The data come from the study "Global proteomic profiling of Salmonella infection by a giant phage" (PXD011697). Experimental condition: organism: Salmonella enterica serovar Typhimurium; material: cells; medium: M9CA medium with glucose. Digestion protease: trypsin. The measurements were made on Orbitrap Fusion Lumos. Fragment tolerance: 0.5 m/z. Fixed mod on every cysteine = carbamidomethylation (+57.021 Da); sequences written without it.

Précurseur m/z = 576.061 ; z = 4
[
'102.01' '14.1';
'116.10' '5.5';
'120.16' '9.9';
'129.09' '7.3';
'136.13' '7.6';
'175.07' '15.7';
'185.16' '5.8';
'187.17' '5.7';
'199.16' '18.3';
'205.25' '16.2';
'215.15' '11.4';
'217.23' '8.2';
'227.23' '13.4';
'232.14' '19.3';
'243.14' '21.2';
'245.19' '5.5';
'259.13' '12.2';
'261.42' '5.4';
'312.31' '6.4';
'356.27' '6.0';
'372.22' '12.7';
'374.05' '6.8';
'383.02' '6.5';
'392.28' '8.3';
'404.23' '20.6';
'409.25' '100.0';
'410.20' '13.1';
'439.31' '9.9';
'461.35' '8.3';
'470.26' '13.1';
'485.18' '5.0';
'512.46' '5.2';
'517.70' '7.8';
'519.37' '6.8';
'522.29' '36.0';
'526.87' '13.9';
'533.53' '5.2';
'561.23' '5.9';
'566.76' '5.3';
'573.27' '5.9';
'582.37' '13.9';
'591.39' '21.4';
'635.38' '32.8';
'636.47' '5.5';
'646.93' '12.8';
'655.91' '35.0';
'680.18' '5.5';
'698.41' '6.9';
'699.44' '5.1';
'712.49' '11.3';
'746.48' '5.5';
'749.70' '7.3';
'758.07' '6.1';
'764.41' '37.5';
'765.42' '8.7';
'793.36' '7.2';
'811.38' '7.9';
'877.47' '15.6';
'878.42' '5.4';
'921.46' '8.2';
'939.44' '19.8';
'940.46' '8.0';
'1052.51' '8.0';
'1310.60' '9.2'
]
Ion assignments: 175.07 (y1 +R), 409.25 (y3 +PH), 205.25 (y3++), 522.29 (y4 +L), 635.38 (y5 +L), 764.41 (y6 +E), 877.47 (y7 +L), 439.31 (y7++), 921.46 (y15++), 940.46 (b8), 655.91 (b11++ +IEE), 746.48 (y6-H2O), 410.20 (y3 M+1), 636.47 (y5 M+1), 765.42 (y6 M+1), 878.42 (y7 M+1)
Rank 1: (carb)-TTNTHTLQIEEILELLPHR - low, 60% or other - low, 40%